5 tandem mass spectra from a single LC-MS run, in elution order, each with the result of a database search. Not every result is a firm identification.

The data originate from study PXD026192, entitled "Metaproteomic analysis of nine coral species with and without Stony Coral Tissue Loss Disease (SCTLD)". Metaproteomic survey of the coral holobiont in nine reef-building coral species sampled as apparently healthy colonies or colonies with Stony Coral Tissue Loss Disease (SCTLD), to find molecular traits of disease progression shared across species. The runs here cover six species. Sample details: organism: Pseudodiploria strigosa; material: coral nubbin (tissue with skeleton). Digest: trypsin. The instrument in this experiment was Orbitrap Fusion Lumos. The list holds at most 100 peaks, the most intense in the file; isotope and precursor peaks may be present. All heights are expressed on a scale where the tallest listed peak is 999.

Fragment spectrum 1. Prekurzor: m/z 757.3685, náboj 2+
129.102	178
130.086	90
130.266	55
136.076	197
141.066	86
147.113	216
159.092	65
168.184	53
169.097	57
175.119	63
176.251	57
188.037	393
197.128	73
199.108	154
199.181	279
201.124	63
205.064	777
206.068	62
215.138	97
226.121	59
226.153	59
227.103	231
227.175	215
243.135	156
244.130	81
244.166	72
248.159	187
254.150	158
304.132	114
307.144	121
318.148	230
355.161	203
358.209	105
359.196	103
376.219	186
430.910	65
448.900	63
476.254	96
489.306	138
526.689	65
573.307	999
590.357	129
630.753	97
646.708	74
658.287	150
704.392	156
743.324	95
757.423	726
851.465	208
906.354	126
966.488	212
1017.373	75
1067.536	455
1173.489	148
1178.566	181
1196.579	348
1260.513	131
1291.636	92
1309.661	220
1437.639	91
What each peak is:
205.064 → b2
1067.536 → y9
1196.579 → y10
318.148 → b3
1309.661 → y11
147.113 → y1
966.488 → y8
851.465 → y7
248.159 → y2
376.219 → y3
1178.566 → y10-H2O
129.102 → y1-H2O
254.150 → b3-CH4SO
704.392 → y6
243.135 → int LE
489.306 → y4
358.209 → y3-H2O
359.196 → y3-NH3
215.138 → int TL
476.254 → int FNTL
130.086 → y1-NH3
141.066 → b2-CH4SO
197.128 → int TL-H2O
206.068 → b2 iso1
Best hit: GM(ox)LETN(deam)FNTLQTK
P(correct): 99%
Next best: n/a
Precursor mass error: +6.2 ppm | Precursor neutral mass: 1512.722 Da

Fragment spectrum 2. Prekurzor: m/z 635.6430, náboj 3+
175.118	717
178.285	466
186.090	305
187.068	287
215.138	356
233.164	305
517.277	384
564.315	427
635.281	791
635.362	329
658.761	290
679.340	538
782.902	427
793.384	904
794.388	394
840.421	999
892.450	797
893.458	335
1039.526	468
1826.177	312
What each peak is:
793.384 → y6
892.450 → y7
175.118 → y1
679.340 → y5
1039.526 → y8
564.315 → y4
794.388 → y6 iso1
517.277 → b5
893.458 → y7 iso1
Best hit: KGMSIM(ox)NSFVNDLFER at M+1
P(correct): 85%
Next best: KGM(ox)SIMNSFVNDLFER at M+1 (prob. 5%)
These differ only in where the modification sits.
Precursor neutral mass: 1903.907 Da (M+1 peak)

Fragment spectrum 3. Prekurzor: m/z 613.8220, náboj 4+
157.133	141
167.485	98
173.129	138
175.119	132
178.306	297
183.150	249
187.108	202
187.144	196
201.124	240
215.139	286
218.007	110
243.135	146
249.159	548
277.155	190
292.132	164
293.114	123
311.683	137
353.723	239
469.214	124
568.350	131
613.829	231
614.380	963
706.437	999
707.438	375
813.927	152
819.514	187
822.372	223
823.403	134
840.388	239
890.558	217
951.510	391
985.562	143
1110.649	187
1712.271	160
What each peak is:
706.437 → y6
707.438 → y6 iso1
840.388 → b9
353.723 → y6²⁺
822.372 → b9-H2O
890.558 → y8
819.514 → y7
1110.649 → y10
292.132 → int GYA
175.119 → y1
469.214 → b10²⁺
Best hit: SGDGVSHTVPIYEGYALPHAIIR
P(correct): 45%
Next best: SGDGVSHTVPIYEGYALPHAILR (prob. 45%)
Mass alone cannot separate the I and L versions.
Precursor neutral mass: 2451.259 Da

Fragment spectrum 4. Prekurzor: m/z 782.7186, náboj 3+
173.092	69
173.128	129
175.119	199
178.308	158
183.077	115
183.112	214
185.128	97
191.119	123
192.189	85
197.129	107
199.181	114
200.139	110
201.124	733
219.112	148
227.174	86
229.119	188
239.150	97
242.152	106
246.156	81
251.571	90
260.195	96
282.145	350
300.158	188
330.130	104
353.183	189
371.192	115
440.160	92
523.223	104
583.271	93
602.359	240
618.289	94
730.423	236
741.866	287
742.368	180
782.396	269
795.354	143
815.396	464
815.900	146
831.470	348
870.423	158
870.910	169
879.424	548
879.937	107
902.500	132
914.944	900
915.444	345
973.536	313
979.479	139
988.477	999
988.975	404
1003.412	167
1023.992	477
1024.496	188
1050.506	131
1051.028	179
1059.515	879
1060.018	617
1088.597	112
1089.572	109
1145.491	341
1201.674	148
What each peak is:
988.477 → y18²⁺
914.944 → y17²⁺
1059.515 → y20²⁺
201.124 → a2
1060.018 → y20²⁺ iso1
879.424 → y16²⁺
1023.992 → y19²⁺
815.396 → y15²⁺
988.975 → y18²⁺ iso1
282.145 → b3-H2O
831.470 → y7
915.444 → y17²⁺ iso1
1145.491 → b11
973.536 → y9
741.866 → y14²⁺
602.359 → y5
730.423 → y6
175.119 → y1
353.183 → b4-H2O
300.158 → b3
1024.496 → y19²⁺ iso1
229.119 → b2
742.368 → y14²⁺ iso1
870.910 → y16-NH3²⁺
870.423 → y16-H2O²⁺
219.112 → int AF
815.900 → y15²⁺ iso1
979.479 → y18-H2O²⁺
902.500 → y8
1050.506 → y20-H2O²⁺
191.119 → int AF-CO
371.192 → b4
199.181 → int LL-CO
227.174 → int LL
173.092 → int AT
Best hit: EVAAFAQFGSDLDAATQSLLNR with a sodium ion in place of a proton (+21.982 Da); the site is not settled
P(correct): 90%
Next best: n/a
Precursor neutral mass: 2345.134 Da

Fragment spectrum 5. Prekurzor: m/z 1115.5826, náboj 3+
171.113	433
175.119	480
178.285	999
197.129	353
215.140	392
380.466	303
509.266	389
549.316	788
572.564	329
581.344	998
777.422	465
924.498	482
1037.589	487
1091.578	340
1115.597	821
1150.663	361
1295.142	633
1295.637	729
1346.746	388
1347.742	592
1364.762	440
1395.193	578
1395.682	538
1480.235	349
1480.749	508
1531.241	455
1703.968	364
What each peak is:
549.316 → y4
1295.637 → y21²⁺ iso1
1295.142 → y21²⁺
1347.742 → y11-NH3
1395.193 → y23²⁺
1480.749 → y25²⁺ iso1
1037.589 → y8
924.498 → y7
175.119 → y1
777.422 → y6
1364.762 → y11
171.113 → b2
215.140 → int LT
1346.746 → y11-H2O
1150.663 → y9
197.129 → int LT-H2O
1480.235 → y25²⁺
Best hit: VALTGLTVAEYFRDEEGQDVLLFIDNIFR at M+1
P(correct): 90%
Next best: n/a
Precursor neutral mass: 3343.726 Da (M+1 peak)